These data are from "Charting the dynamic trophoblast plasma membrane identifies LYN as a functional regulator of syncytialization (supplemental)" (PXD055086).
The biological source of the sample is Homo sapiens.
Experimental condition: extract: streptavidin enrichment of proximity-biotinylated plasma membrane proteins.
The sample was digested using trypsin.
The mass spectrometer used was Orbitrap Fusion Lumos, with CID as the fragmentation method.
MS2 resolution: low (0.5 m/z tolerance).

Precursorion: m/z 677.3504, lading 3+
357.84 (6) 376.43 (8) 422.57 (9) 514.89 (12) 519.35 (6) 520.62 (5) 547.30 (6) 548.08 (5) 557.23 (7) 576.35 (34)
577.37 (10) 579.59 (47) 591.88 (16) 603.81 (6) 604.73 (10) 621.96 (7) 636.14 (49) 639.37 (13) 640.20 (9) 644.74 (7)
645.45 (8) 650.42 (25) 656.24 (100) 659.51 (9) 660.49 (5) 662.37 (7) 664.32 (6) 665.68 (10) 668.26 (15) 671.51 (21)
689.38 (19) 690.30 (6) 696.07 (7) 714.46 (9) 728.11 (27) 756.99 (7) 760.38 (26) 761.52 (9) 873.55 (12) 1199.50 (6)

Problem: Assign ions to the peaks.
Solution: 519.35 y4, 576.35 y5 +G, 689.38 y6 +L, 760.38 y7 +A, 873.55 y8 +L, 714.46 b4, 357.84 b4 2+, 422.57 b5 2+ +E, 514.89 b7 2+ +GQ, 579.59 b8 2+ +E, 636.14 b9 2+ +L, 728.11 b11 2+ +AL, 662.37 b10-H2O 2+, 690.30 y6 isotope, 761.52 y7 isotope

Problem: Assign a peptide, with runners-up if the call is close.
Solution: [TMT6plex]-M[Oxidation]TVHEGQELALGC[Carbamidomethyl]LAR
Match confidence: firm

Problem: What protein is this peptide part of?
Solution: Immunoglobulin superfamily member 8 (IGSF8, Q969P0), residues 174 to 189.